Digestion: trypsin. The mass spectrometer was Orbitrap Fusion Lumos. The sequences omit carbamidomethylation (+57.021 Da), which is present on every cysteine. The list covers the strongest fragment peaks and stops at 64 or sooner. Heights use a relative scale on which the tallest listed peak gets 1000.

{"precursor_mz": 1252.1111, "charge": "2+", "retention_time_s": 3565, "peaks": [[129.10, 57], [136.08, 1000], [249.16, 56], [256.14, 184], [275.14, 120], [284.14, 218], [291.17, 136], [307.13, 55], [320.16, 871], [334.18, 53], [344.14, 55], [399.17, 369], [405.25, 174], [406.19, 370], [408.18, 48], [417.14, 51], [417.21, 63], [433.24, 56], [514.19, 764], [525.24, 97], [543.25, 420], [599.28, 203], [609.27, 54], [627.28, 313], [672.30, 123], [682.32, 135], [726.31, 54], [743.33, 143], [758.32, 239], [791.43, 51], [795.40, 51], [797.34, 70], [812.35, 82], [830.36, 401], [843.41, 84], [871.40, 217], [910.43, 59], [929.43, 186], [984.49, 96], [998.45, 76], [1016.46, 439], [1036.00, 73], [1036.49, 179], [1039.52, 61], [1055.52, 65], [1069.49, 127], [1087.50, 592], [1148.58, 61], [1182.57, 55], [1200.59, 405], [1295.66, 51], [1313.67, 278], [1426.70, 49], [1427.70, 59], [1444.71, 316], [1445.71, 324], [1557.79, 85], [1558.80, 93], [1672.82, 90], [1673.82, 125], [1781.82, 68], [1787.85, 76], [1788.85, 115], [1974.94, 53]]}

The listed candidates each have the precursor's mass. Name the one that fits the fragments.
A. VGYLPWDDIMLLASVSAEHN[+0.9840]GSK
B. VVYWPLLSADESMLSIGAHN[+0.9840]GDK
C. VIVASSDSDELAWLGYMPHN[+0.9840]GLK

It is A, VGYLPWDDIMLLASVSAEHN[+0.9840]GSK. Matched b and y ions by option: 18 for A, 0 for B and 1 for C.

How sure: 0.99
Explained peaks:
a2 129.10
imm(Y) 136.08
int PW-CO 256.14
int PW 284.14
y3 291.17
b3 320.16
int GYL 334.18
int DDI 344.14
int PWD 399.17
a4 405.25
y4 406.19
int WDD 417.14
b4 433.24
int PWDD 514.19
y5-H2O 525.24
y5 543.25
int PWDDI 627.28
y6 672.30
y7-NH3 726.31
y7 743.33
int PWDDIM 758.32
y8-H2O 812.35
y8 830.36
y9 929.43
y10-H2O 998.45
y10 1016.46
y19^2 1036.00
y19^2 M+1 1036.49
y11-H2O 1069.49
y11 1087.50
y12-H2O 1182.57
y12 1200.59
y13-H2O 1295.66
y13 1313.67
y14-H2O 1426.70
y14-H2O M+1 1427.70
y14 1444.71
y14 M+1 1445.71
y15 1557.79
y15 M+1 1558.80
y16 1672.82
y16 M+1 1673.82
y17 1787.85
y17 M+1 1788.85